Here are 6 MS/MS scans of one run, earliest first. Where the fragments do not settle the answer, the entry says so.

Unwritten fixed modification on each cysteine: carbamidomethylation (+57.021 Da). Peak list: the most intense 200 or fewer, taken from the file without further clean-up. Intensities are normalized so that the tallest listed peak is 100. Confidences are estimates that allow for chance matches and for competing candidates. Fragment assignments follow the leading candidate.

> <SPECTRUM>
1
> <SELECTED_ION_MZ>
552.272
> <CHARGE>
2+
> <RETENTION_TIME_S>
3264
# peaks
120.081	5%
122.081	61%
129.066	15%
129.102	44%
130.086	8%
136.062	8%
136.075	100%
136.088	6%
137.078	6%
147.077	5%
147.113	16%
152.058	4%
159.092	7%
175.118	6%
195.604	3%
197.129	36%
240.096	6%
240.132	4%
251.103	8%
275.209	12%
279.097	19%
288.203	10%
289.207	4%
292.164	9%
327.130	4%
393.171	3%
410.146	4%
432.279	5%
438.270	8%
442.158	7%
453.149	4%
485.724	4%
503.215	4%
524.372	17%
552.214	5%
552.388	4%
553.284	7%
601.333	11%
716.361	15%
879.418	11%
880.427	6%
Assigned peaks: y1 147.113, y2 275.209, y3 438.270, y4 601.333, y5 716.361, y6 879.418, b4 503.215, y1-H2O 129.102, y1-NH3 130.086, a2 197.129, internal-YD-CO 251.103, internal-YD 279.097, internal-YK 292.164, internal-YDY 442.158, imm. Y 136.075, imm. Y isotope 137.078, y6 isotope 880.427
Best candidate: (pyro)-QIYDYYKK
Confidence: highly likely
Other candidates: nothing close

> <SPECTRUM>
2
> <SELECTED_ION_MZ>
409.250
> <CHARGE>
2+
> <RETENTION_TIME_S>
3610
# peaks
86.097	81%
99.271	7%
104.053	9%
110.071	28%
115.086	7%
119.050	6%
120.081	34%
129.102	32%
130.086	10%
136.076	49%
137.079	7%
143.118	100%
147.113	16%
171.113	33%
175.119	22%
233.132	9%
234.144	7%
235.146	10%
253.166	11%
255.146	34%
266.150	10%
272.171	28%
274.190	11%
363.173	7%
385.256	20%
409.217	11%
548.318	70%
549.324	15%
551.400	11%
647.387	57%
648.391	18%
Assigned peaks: y1 175.119, y2 272.171, y3 385.256, y4 548.318, y5 647.387, b2 171.113, y2-NH3 255.146, y4-NH3 2+ 266.150, a2 143.118, imm. L/I 86.097, imm. Y 136.076, imm. Y isotope 137.079, y4 isotope 549.324, y5 isotope 648.391
Best candidate: GIVYIPR
Confidence: highly likely
Other candidates: nothing close

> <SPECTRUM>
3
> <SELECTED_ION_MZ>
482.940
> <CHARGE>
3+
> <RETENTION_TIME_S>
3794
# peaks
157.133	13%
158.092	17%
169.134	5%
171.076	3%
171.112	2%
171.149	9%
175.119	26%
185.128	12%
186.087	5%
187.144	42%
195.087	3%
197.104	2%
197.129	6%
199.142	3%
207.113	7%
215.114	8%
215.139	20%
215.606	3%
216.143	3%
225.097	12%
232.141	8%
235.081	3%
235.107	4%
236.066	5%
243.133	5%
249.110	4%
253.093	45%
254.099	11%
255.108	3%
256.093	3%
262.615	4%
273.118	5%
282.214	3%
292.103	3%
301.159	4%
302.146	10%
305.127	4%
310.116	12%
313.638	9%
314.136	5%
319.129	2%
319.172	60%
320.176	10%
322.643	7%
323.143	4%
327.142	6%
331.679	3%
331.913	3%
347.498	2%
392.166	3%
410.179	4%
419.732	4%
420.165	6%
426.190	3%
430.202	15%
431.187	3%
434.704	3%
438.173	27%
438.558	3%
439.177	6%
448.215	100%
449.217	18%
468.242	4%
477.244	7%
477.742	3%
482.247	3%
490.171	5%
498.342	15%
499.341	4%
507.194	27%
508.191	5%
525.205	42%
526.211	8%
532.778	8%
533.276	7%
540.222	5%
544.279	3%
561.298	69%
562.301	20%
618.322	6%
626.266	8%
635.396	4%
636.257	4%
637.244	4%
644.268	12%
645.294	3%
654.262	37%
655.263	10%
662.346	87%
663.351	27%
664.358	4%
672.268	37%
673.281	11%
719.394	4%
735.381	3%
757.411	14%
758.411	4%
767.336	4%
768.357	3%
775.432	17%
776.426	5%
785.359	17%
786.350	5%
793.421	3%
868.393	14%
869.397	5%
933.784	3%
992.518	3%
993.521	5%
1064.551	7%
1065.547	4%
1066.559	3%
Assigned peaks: y1 175.119, y4 498.342, y5 635.396, y8 993.521, y9 1064.551, y9 2+ 532.778, b2 185.128, y1-NH3 158.092, a2 157.133, y4 isotope 499.341, y9 2+ isotope 533.276, y9 isotope 1065.547, y9 2nd isotope 1066.559
Best candidate: LAVVADENHPLLR
Confidence: about even
Other candidates: nothing close
Probably co-isolated: DHGQSFLTLESGR, charge 3, m/z 482.90; its peaks: y2 232.141, b2 253.093, b3 310.116, y3 319.172, b4 438.173, y4 448.215, b5 525.205, y5 561.298, y6 662.346, y7 775.432, b7 785.359

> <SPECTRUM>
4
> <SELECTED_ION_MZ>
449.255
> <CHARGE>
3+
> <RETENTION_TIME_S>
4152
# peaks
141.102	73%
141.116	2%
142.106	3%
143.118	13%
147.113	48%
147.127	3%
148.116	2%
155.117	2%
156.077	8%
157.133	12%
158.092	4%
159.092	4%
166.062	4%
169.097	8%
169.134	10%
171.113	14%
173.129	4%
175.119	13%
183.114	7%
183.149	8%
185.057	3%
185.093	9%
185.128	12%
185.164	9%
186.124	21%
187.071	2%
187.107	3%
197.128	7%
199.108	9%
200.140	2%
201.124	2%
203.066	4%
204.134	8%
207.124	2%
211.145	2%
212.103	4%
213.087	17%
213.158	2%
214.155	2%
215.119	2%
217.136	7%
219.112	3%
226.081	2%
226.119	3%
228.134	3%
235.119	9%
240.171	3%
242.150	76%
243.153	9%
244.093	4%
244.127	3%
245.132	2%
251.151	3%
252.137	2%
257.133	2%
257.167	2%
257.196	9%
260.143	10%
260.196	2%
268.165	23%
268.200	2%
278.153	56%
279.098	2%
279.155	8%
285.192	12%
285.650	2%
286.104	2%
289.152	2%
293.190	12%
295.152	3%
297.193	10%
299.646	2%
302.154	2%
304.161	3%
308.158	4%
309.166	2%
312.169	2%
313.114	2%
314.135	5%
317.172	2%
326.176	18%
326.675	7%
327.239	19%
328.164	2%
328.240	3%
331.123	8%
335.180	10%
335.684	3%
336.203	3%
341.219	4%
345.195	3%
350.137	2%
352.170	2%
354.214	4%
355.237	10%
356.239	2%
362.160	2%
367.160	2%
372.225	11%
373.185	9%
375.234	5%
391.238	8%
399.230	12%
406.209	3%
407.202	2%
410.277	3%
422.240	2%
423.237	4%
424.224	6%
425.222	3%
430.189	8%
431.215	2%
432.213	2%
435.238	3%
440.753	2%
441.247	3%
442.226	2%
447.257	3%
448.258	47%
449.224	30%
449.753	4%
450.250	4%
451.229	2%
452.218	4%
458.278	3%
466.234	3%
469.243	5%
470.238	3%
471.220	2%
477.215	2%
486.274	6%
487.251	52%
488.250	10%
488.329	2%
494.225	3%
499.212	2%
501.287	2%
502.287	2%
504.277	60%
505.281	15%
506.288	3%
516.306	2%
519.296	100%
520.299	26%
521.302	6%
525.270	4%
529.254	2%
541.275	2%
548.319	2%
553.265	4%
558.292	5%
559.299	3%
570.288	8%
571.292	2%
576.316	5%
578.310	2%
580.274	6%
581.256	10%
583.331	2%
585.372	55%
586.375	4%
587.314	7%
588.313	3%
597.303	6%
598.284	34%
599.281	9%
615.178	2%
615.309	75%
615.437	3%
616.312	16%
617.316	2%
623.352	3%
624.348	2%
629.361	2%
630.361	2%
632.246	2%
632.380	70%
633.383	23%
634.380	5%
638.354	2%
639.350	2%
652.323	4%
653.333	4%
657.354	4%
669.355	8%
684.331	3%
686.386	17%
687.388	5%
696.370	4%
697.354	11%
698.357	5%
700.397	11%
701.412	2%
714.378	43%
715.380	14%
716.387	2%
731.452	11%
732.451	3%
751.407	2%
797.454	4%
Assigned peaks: none made
Best candidate: unknown

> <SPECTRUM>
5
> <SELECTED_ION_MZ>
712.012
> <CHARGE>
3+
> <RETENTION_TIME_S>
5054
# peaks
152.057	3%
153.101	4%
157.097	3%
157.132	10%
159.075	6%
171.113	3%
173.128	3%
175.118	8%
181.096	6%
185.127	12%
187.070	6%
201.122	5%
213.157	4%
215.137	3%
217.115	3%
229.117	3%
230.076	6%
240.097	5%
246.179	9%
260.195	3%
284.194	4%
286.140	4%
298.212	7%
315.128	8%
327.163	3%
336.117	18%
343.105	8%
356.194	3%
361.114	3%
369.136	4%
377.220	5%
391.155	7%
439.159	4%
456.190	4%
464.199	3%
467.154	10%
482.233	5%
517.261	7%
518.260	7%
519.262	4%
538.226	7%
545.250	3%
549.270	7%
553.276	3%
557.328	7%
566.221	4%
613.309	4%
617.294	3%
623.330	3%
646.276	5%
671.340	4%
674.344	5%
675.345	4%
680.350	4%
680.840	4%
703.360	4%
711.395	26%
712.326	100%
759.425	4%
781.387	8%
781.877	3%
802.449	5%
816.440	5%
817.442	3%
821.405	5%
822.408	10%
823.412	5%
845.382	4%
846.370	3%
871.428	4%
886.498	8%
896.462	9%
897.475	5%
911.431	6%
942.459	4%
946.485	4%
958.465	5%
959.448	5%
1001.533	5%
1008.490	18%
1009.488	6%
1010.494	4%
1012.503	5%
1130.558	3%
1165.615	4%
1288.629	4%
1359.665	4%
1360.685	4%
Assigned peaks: y1 175.118, y9 886.498, y10 1001.533, y11 1130.558, y13 1288.629, y14 1359.665, y14 2+ 680.350, y16 2+ 781.387, b3 361.114, b8 846.370, y14-H2O 2+ 671.340, y17-NH3 2+ 822.408, b3-H2O 343.105, b4-H2O 456.190
Best candidate: ECALVAMAGTEDKGDLIGGAR
Confidence: highly likely
Other candidates: nothing close

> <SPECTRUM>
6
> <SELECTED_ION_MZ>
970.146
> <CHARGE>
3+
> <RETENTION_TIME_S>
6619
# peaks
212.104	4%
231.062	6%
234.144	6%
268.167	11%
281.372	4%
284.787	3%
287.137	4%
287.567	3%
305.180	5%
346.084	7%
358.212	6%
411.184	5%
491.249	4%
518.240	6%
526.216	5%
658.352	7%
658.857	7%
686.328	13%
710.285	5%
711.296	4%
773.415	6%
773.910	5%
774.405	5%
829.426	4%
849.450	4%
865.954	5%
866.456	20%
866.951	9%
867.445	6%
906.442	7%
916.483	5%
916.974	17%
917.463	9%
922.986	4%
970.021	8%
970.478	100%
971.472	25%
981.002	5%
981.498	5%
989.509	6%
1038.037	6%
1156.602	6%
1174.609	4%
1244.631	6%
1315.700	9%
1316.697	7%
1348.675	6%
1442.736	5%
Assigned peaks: none made
Best candidate: unassigned

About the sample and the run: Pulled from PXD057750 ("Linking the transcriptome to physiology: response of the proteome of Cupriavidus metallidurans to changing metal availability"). The sample was sourced from Cupriavidus metallidurans CH34. Sample conditions: medium: Tris-buffered mineral salt medium with sodium gluconate. Proteins were proteolysed with trypsin. Fragmentation: HCD; instrument: Orbitrap Exploris 480.